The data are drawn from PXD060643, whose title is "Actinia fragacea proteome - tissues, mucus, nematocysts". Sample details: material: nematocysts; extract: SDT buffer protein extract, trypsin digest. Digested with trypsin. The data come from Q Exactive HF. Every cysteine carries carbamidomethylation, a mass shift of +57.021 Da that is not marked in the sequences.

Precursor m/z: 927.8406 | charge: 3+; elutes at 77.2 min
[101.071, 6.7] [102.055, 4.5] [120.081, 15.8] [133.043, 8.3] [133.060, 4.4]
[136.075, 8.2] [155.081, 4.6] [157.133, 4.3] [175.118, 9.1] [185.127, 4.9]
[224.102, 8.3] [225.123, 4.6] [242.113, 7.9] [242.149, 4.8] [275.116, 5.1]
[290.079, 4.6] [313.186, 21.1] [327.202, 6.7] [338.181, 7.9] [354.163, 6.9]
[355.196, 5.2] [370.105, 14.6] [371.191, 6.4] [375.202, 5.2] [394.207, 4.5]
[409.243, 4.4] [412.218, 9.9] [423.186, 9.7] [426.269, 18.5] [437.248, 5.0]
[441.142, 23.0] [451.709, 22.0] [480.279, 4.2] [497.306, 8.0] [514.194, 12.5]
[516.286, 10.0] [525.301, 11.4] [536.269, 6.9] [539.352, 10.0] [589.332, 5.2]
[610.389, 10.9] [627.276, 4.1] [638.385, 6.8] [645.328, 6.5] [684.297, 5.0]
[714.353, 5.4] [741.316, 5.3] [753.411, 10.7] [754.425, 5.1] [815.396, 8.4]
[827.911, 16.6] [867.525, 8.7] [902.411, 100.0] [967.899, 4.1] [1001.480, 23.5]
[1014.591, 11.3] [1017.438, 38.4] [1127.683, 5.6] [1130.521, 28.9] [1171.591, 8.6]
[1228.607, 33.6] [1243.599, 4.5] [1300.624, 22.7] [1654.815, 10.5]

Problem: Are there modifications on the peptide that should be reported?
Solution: No, none.

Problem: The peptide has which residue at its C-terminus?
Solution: Arginine (R)

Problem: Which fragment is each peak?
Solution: 175.118 is y1; 516.286 is y5; 645.328 is y6; 902.411 is y8; 451.709 is y8^2; 1017.438 is y9; 1130.521 is y10; 1243.599 is y11; 1300.624 is y12; 1654.815 is y16; 827.911 is y16^2; 185.127 is b2; 313.186 is b3; 426.269 is b4; 539.352 is b5; 610.389 is b6; 867.525 is b9; 1014.591 is b10; 1127.683 is b11; 409.243 is b4-NH3; 157.133 is a2; 155.081 is PG internal; 224.102 is PGS-H2O internal; 242.113 is PGS internal; 242.149 is LQ internal; 290.079 is CE internal; 355.196 is LPGS internal; 412.218 is PGSLG internal; 525.301 is PGSLGI internal; 101.071 is immonium Q; 102.055 is immonium E; 120.081 is immonium F; 133.043 is immonium C(cam)

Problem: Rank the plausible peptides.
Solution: ALQLLASGLFLPGSLGIIDPCEGGQVR
Est. probability: 99%

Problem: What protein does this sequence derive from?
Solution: Interleukin enhancer-binding factor 2 homolog (LOC116308318, A0A6P8J4K0, Actinia tenebrosa), residues 279 to 305.

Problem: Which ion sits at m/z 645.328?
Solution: m/z 645.328 is due to y6, that is, the last 6 residues (EGGQVR), charge 1+.